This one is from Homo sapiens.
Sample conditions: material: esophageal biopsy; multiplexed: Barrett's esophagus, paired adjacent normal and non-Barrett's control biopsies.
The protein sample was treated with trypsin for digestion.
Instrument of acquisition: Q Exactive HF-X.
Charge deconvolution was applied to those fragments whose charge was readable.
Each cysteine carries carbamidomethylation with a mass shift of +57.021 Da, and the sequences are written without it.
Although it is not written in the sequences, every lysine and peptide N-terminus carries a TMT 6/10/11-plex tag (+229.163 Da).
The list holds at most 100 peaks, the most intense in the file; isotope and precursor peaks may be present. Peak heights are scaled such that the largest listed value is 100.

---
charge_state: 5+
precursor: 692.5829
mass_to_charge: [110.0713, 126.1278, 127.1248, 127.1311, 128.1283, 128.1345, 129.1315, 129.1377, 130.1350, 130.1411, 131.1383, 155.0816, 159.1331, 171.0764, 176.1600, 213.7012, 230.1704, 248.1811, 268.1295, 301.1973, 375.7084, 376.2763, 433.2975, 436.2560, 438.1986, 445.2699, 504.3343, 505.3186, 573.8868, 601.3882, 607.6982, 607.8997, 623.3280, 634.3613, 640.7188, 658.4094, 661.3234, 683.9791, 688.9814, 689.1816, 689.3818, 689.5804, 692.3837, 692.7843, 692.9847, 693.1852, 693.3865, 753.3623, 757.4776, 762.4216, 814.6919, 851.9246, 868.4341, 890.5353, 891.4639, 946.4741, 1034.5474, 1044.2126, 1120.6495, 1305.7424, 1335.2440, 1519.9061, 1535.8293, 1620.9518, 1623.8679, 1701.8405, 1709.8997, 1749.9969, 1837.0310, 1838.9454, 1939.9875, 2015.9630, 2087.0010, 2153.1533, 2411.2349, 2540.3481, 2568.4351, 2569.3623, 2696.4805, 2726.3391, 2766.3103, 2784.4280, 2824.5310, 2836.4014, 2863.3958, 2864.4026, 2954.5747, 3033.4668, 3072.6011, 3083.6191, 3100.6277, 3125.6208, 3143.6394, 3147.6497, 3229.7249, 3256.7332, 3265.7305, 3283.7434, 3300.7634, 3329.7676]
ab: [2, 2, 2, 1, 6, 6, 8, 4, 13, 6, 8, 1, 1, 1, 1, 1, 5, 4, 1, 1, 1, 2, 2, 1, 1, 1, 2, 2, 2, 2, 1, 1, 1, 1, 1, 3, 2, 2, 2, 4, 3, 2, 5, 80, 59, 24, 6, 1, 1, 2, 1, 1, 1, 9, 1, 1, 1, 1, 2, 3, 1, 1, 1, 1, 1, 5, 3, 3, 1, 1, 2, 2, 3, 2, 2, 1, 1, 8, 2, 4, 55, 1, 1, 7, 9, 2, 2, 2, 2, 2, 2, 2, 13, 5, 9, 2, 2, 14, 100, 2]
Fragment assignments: 376.2763 y1, 505.3186 y2, 634.3613 y3, 762.4216 y4, 891.4639 y5, 1305.7424 y7, 1535.8293 y9, 1709.8997 y11, 1838.9454 y12, 1939.9875 y13, 2569.3623 y17, 890.5353 b4, 1519.9061 b8, 1620.9518 b9, 1749.9969 b10, 1837.0310 b11, 2568.4351 b16, 2954.5747 b19, 3083.6191 b20, 688.9814 precursor-H2O^5+, 689.1816 precursor-NH3^5+, 230.1704 cleaved tag, 126.1278 tag reporter, 127.1248 tag reporter, 127.1311 tag reporter, 128.1283 tag reporter, 128.1345 tag reporter, 129.1315 tag reporter, 129.1377 tag reporter, 130.1350 tag reporter, 130.1411 tag reporter, 131.1383 tag reporter, 689.3818 precursor-NH3^5+ 13C, 689.5804 precursor-NH3^5+ 13C2
Sequences that fit:
#1 SKTDGSQKTESSTEGKEQEEK, probability 90%
Formula: C131[13C]20H253N32[15N]5O53 | Theoretical neutral mass: 3457.8762 Da | Mass error: +0.5 ppm | Share of listed intensity explained: 20% | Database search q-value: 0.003 | Protein match: Matrin-3 (MATR3, P43243) | Location: 610-630 | Precursor neutral mass: 3457.878 Da | Order not fixed by the main ion series: S1-D4, G5-K8, T13-E14, G15-K16